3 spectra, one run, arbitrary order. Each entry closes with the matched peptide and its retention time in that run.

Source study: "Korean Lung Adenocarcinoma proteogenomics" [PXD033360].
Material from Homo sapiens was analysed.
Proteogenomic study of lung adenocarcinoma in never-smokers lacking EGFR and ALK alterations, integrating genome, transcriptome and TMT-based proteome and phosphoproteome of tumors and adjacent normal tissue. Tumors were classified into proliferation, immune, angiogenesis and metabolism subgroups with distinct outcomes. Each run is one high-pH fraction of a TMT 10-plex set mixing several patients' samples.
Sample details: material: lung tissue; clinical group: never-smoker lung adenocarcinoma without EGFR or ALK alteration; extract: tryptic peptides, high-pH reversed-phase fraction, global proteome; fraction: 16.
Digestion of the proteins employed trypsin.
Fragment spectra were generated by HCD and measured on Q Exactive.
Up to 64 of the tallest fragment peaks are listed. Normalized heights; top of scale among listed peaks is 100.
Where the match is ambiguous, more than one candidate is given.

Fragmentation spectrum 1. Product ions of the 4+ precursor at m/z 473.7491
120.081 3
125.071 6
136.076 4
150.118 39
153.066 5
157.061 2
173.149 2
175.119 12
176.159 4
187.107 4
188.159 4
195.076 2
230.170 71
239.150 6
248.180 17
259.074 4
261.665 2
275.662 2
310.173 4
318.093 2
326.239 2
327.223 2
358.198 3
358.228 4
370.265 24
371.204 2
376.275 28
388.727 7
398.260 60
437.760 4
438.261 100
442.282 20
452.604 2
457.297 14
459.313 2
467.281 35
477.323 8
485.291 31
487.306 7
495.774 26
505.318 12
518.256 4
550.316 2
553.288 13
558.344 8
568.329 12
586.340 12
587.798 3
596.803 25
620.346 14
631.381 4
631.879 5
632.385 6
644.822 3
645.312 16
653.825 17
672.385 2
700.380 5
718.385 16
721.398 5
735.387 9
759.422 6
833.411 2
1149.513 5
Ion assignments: y1+ at 376.275 | y2+ at 505.318 | y3+ at 620.346 | y4++ at 388.727 | y5++ at 438.261 | y6++ at 495.774 | y7++ at 553.288 | y8++ at 596.803 | y9++ at 653.825 | b1+ at 327.223 | b2+ at 398.260 | b3+ at 485.291 | b4+ at 586.340 | b5+ at 700.380 | y2-H2O+ at 487.306 | y4-NH3+ at 759.422 | y8-H2O++ at 587.798 | y9-H2O++ at 644.822 | y9-NH3++ at 645.312 | b3-H2O+ at 467.281 | b4-H2O+ at 568.329 | a2+ at 370.265 | a3+ at 457.297 | a4+ at 558.344 | a5+ at 672.385 | int SDD at 318.093 | int DVR at 371.204 | intact tag at 230.170
Proposed sequence: [TMT6plex]-PASTNSDDVRDEK[TMT6plex] 99%
tR = 87.5 min

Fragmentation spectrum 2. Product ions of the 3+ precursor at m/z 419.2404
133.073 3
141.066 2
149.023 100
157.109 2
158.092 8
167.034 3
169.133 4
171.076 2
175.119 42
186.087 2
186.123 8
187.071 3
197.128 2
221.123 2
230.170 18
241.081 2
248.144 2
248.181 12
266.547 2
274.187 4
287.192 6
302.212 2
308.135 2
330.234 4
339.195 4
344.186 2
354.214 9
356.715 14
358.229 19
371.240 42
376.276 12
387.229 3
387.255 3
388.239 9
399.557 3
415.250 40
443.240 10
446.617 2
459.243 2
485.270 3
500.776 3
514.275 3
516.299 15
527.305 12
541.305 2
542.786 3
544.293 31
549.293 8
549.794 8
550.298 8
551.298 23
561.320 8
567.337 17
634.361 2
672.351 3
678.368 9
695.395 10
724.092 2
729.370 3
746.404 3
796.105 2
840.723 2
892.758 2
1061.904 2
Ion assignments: y1+ at 175.119 | y2+ at 274.187 | y3+ at 371.240 | y3++ at 186.123 | y6++ at 356.715 | y9++ at 485.270 | b1+ at 287.192 | b2+ at 358.229 | b3+ at 415.250 | b4+ at 544.293 | b5+ at 672.351 | b6+ at 729.370 | b7++ at 443.240 | b9++ at 541.305 | y1-H2O+ at 157.109 | y1-NH3+ at 158.092 | y3-NH3+ at 354.214 | y5-NH3+ at 567.337 | y6-NH3+ at 695.395 | a2+ at 330.234 | a3+ at 387.255 | a4+ at 516.299 | int PV-CO at 169.133 | int QG at 186.087 | int GE at 187.071 | int PV at 197.128 | intact tag at 230.170
Proposed sequence: [TMT6plex]-GAGEQGRPVR 99%
tR = 57.7 min

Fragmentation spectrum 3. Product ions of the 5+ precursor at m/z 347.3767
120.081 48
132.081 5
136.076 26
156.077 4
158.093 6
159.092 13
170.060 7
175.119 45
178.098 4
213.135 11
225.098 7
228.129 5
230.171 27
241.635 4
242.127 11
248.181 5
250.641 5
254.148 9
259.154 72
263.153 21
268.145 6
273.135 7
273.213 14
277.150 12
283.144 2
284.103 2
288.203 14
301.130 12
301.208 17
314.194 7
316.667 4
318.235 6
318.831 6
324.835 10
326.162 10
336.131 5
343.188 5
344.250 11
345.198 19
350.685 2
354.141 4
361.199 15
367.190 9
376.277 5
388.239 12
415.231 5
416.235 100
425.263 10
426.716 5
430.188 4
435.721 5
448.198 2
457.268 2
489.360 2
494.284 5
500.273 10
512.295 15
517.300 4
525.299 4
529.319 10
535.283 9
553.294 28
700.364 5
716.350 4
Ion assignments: y1+ at 175.119 | y3+ at 517.300 | y3++ at 259.154 | y4++ at 316.667 | y5++ at 367.190 | y6++ at 435.721 | b1+ at 301.208 | b2+ at 416.235 | b3+ at 553.294 | b3++ at 277.150 | b4+ at 700.364 | b4++ at 350.685 | y1-NH3+ at 158.093 | y2-NH3+ at 314.194 | y3-NH3+ at 500.273 | y3-NH3++ at 250.641 | y5-NH3+ at 716.350 | y6-H2O++ at 426.716 | b3-H2O+ at 535.283 | b3-H2O++ at 268.145 | a1+ at 273.213 | a2+ at 388.239 | a3+ at 525.299 | int YH-CO at 273.135 | int YH at 301.130 | int HTD-H2O at 336.131 | int WR at 343.188 | int HTD at 354.141 | int HFY at 448.198 | F immonium at 120.081 | Y immonium at 136.076 | W immonium at 159.092 | intact tag at 230.171
Proposed sequence: [TMT6plex]-ADHFYHTDWRR 99%
tR = 94.1 min